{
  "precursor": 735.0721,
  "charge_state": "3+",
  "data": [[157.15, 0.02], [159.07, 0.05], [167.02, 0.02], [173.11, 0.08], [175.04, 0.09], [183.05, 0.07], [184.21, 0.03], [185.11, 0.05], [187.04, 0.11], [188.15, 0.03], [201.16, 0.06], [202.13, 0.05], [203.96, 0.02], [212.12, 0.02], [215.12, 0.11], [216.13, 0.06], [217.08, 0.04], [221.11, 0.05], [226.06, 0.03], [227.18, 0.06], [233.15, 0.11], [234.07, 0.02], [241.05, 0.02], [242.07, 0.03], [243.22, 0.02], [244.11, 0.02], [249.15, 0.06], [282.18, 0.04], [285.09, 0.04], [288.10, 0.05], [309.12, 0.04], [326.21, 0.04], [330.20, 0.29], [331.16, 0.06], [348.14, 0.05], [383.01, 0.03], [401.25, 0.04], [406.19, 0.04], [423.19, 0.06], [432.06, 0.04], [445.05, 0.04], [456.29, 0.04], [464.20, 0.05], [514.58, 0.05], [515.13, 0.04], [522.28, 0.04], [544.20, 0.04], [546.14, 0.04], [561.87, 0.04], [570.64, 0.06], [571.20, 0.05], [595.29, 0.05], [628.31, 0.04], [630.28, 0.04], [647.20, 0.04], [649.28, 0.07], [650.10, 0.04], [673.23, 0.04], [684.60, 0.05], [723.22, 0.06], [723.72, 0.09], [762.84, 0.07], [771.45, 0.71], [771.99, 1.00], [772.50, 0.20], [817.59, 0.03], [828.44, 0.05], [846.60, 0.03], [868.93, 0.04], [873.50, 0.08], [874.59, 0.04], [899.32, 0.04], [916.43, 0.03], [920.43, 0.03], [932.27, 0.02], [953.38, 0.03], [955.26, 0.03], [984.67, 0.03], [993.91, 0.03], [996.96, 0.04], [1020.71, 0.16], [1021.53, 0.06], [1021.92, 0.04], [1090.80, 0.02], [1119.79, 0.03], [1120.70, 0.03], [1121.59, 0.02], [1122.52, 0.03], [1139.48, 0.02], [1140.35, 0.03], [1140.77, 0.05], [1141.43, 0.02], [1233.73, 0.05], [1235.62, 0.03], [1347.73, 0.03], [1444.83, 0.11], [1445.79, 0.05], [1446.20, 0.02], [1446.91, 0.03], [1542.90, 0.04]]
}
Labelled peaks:
y1-H2O: 157.15
imm. W: 159.07
a2: 173.11
y1: 175.04
b2: 201.16
b3-H2O: 330.20
b3: 348.14
y3: 401.25
y12 2+: 771.45
y5: 772.50
y6: 873.50
y6 isotope: 874.59
y7: 1020.71
y7 isotope: 1021.53
y8: 1119.79
y9: 1233.73
y10: 1347.73
y11: 1444.83
y11 isotope: 1445.79
Candidate sequences:
#1 VTFISNPPNNVFTWK[+57.0215]ILR - medium, 75%
Measured neutral mass: 2202.194 Da

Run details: Taxon: Arabidopsis thaliana. The study examines how TTL3 and related TTL family members in Arabidopsis control lateral root formation, brassinosteroid response and cell wall properties. For proteomics, TTL3-GFP complexes were immunoprecipitated from seedlings and compared with free GFP controls to identify interacting proteins. Conditions of this sample: material: seedlings (2-week-old); extract: anti-GFP immunoprecipitate. Protease: trypsin. For these measurements the instrument was Orbitrap Fusion. Fragment tolerance: 0.5 m/z.